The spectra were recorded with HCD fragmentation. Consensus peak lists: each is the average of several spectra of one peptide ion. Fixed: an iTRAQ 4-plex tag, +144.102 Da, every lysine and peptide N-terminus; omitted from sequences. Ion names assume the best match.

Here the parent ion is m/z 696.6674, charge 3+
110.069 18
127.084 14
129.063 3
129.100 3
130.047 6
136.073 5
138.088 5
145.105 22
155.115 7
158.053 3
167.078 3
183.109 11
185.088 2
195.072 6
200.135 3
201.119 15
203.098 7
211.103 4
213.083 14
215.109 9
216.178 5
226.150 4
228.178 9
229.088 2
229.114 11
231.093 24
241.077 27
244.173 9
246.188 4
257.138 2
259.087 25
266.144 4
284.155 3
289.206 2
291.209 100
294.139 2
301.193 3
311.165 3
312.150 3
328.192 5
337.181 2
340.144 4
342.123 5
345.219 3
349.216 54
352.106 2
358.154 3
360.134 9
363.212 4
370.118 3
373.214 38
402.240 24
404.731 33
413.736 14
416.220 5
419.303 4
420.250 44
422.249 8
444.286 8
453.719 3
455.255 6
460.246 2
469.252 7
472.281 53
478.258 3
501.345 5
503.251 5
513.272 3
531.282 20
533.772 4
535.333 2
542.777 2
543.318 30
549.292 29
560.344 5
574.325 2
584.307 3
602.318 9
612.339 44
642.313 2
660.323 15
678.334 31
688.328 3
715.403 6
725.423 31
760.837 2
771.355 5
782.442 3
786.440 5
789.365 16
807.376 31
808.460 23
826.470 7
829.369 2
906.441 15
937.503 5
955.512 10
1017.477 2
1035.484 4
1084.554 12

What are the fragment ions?
291.21 (y1) | 472.28 (b3) | 420.25 (y2) | 612.34 (b5-H3PO4) | 373.21 (b2) | 678.33 (y4) | 807.38 (y5) | 725.42 (b6-H3PO4) | 543.32 (b4) | 549.29 (y3) | 241.08 (EE-H2O internal) | 259.09 (EE internal) | 231.09 (TE internal) | 402.24 (y2-H2O) | 145.11 (tag ion) | 531.28 (y3-H2O) | 789.37 (y5-H2O) | 906.44 (y6) | 201.12 (EV-CO internal) | 660.32 (y4-H2O) | 213.08 (TE-H2O internal) | 1084.55 (b9-H3PO4) | 229.11 (EV internal) | 955.51 (b8-H3PO4) | 244.17 (b1) | 360.13 (TEE internal) | 444.29 (a3) | 203.10 (TE-CO internal) | 826.47 (b7-H3PO4) | 342.12 (TEE-H2O internal) | 216.18 (a1) | 1035.48 (y7) | 266.14 (y3-H2O(2+)) | 340.14 (EEV-H2O internal) | 211.10 (EV-H2O internal) | 453.72 (y6(2+)) | 345.22 (a2) | 358.15 (EEV internal) | 1017.48 (y7-H2O)

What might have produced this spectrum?
VEVAS(+79.97)ITEEVEEEEK [firm, 98%]

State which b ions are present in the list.
b1, b2, b3 and b4.